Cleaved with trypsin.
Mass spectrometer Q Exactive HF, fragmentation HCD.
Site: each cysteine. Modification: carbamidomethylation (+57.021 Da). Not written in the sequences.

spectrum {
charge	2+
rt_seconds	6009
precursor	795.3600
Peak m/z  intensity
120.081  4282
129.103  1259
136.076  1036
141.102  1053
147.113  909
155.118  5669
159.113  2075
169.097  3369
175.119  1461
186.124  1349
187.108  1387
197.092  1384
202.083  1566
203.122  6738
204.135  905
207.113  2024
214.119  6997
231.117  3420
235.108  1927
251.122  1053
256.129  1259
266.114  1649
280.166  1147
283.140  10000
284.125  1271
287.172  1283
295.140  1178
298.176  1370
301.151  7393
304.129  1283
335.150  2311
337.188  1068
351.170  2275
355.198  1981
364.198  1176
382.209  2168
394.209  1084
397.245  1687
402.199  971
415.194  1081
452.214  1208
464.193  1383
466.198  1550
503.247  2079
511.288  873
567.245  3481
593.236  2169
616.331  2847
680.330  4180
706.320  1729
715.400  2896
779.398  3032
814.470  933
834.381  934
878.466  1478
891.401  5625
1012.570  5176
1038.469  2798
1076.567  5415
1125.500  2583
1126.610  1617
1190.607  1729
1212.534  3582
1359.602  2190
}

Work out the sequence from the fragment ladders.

Taking the precursor at m/z 795.3600 with its charge of 2+, we get a neutral mass of 1588.705 Da.

y series read C-terminus first; origin at water plus a proton (19.018):
y1 175.119: +156.101 = R
y2 335.150: +160.031 = C(+57.02)
y3 464.193: +129.043 = E
y4 593.236: +129.043 = E
y5 706.320: +113.084 = L/I
y6 834.381: +128.061 = Q
y7 891.401: +57.020 = G
y8 1038.469: +147.068 = F
y9 1125.500: +87.031 = S
y10 1212.534: +87.034 = S
y11 1359.602: +147.068 = F
Gap from the last y ion to MH+: 230.11 = a mass that would fit M + V

These singly charged ions give only part of the sequence: [gap 230.11]FSSFGQLEECR. Mass does not tell L from I, so L stands for either.

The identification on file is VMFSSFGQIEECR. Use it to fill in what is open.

VM weighs 230.109, for the gap of 230.11.
The whole peptide comes to 1588.701 Da, against 1588.705 measured.

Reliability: confident, 99%
What each peak is:
y_1: 175.12
y_2: 335.15
y_3: 464.19
y_4: 593.24
y_5: 706.32
y_6: 834.38
y_7: 891.40
y_8: 1038.47
y_9: 1125.50
y_10: 1212.53
y_11: 1359.60
b_2: 231.12
a_2: 203.12
F immonium: 120.08
Likely co-fragmented peptide: VNSVNPTVVLTDM(ox)GK, charge 2, m/z 795.42; its peaks: y_1 147.11, y_2 204.14, b_2 214.12, b_3 301.15, y_3 351.17, y_4 466.20, y_5 567.25, y_6 680.33, y_7 779.40, y_8 878.47, y_10 1076.57, y_11 1190.61